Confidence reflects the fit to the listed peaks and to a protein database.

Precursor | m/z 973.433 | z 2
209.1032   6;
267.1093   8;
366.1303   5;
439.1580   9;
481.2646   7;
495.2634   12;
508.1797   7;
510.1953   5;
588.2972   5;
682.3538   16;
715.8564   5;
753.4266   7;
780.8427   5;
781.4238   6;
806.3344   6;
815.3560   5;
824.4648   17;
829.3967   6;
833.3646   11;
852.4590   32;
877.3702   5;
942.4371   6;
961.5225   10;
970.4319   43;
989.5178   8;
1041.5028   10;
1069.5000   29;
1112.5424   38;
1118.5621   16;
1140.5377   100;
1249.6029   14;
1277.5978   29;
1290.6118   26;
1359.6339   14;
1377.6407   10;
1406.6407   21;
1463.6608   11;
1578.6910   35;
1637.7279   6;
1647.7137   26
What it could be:
1. (ac)-MDPIREGEVAHEGDSVY	confident, 99%
PTMs: acetylation on the N-terminus; Molecular formula: C82H124N22O31S; Calculated monoisotopic mass: 1944.8524 Da; Cleavages seen: 9 of 16; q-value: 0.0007; Protein match: Cyclin-dependent kinase 1 (cdk-1, P34556); Residues: 1-17; Protein's organism: Caenorhabditis elegans; Stretches of unproven order: M1-D2, P3-E8, V16-Y17
Labelled peaks: 209.10 [internal AH] | 267.11 [internal HE] | 439.16 [internal HEGD] | 682.35 [internal PIREGE] | 780.84 [b14-H2O++] | 806.33 [y7+] | 829.40 [y15++] | 833.36 [b15++] | 877.37 [y8+] | 942.44 [a8+] | 970.43 [b8+] | 1041.50 [a9+] | 1069.50 [b9+] | 1112.54 [a10+] | 1140.54 [b10+] | 1249.60 [a11+] | 1277.60 [b11+] | 1406.64 [b12+] | 1463.66 [b13+] | 1578.69 [b14+] | 1647.71 [b15-H2O+]

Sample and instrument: Taxon: Caenorhabditis elegans. The sample: strain: syp-4::ha(ie29); gfp::cosa-1(meIs8); genotype: HA-tagged SYP-4, GFP-tagged COSA-1; material: meiotic nuclei from germline; time: young adult (48 hours after L1); medium: peptone-enriched nematode growth medium with E. coli OP50; treatment: bait: anti-HA antibody (SYP-4::HA); extract: anti-HA immunoprecipitation, in-gel digestion. The digest was prepared with chymotrypsin.